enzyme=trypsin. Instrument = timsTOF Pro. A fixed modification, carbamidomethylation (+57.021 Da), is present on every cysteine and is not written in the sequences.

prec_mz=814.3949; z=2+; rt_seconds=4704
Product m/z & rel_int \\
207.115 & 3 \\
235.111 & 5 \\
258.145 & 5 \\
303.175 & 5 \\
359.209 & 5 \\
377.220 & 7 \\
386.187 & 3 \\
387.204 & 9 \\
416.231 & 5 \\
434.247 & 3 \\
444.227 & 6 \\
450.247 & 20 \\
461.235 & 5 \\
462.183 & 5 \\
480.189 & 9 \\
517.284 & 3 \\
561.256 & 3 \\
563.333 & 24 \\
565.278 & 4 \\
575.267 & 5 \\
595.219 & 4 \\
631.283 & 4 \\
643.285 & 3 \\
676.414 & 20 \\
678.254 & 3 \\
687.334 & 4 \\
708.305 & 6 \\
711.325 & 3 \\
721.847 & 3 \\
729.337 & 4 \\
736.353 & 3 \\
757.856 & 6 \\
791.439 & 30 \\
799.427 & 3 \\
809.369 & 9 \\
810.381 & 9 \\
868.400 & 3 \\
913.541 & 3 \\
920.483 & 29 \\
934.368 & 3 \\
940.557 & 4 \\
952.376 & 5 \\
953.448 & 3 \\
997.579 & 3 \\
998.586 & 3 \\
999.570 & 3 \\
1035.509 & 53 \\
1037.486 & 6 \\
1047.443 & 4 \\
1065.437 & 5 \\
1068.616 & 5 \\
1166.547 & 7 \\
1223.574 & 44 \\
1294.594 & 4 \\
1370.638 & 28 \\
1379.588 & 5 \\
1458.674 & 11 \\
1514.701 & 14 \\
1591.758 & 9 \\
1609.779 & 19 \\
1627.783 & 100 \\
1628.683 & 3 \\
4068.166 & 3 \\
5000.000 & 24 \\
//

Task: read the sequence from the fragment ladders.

Since the precursor at m/z 814.3949 has charge 2+, its neutral mass is 1626.775 Da.

y series, C-terminal end first, starting from the mass of water plus a proton (19.018):
y2 303.175: +284.157 = a gap, perhaps Q + R
y3 450.247: +147.072 = F
y4 563.333: +113.086 = L/I
y5 676.414: +113.081 = L/I
y6 791.439: +115.025 = D
y7 920.483: +129.044 = E
y8 1035.509: +115.026 = D
y9 1166.547: +131.038 = M
y10 1223.574: +57.027 = G
y11 1370.638: +147.064 = F
y13 1514.701: +144.063 = a gap, perhaps G + S
Spacing between the final y ion and MH+: 113.08 = L/I

b ions in order from the N-terminus, measured from a proton (1.007):
b ion 258.145: +257.138 = a gap, perhaps E + K, or R + T
b ion 708.305: +450.160 = a stretch of undetermined residues
b ion 952.376: +244.071 = a gap, perhaps D + E, or M(+15.99) + P

Putting the steps together: L[144.063 Da]FGMDEDLLF[284.157 Da]. This is not a full sequence. Any L could be I.

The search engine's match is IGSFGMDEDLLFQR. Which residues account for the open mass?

GS accounts for the 144.063 gap (calc. 144.053).
QR accounts for the 284.157 gap (calc. 284.160).
The peptide's calculated mass is 1626.771 Da.

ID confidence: secure
Labelled peaks: 258.145 -> b3; 303.175 -> y2; 387.204 -> b4-H2O; 444.227 -> b5-H2O; 450.247 -> y3; 563.333 -> y4; 575.267 -> b6-H2O; 676.414 -> y5; 708.305 -> b7; 729.337 -> y12^2; 757.856 -> y13^2; 791.439 -> y6; 920.483 -> y7; 934.368 -> b9-H2O; 952.376 -> b9; 1035.509 -> y8; 1047.443 -> b10-H2O; 1065.437 -> b10; 1166.547 -> y9; 1223.574 -> y10; 1370.638 -> y11; 1514.701 -> y13; 1627.783 -> p